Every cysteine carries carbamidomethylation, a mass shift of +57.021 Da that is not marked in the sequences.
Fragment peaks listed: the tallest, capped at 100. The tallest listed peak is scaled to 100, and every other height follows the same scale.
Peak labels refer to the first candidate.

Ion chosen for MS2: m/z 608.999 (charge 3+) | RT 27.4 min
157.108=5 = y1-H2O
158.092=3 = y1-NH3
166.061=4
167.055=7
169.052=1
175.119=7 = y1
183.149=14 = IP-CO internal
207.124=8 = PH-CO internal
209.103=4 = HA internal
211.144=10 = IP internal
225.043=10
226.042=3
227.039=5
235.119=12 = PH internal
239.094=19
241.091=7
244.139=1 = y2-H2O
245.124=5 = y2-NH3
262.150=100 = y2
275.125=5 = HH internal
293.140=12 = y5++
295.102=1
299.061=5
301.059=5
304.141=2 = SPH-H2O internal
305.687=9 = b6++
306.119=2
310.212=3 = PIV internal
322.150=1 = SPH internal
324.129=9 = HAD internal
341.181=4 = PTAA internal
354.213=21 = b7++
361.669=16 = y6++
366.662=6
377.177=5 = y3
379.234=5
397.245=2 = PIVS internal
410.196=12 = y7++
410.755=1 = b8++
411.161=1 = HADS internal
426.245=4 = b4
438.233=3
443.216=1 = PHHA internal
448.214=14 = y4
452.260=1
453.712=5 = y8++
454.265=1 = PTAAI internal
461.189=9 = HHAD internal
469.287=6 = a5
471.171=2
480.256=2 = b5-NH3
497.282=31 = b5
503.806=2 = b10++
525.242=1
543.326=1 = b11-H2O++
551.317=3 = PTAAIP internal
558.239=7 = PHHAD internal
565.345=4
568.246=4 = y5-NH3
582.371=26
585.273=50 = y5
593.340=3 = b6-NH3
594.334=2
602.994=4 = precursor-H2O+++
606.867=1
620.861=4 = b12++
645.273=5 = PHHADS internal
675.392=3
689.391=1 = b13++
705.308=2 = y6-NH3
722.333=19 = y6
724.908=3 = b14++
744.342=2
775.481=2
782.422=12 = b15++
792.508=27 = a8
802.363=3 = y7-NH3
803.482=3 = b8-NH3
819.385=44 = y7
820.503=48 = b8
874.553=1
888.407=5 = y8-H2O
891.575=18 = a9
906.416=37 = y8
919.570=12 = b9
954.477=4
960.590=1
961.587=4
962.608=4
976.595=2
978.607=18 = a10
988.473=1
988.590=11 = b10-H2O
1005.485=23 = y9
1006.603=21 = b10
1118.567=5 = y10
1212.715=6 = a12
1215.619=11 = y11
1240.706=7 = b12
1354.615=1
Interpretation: RPTAAIPIVSPHHADSR 99%
Mods: none | Elemental formula: C79H129N27O23 | Matched intensity: 84% | Bond coverage: 13 of 16 | Precursor neutral mass: 1823.975 Da | Stretches of unproven order: R1-A4

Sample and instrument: The sample was digested using trypsin. Analysis was carried out on Orbitrap Fusion.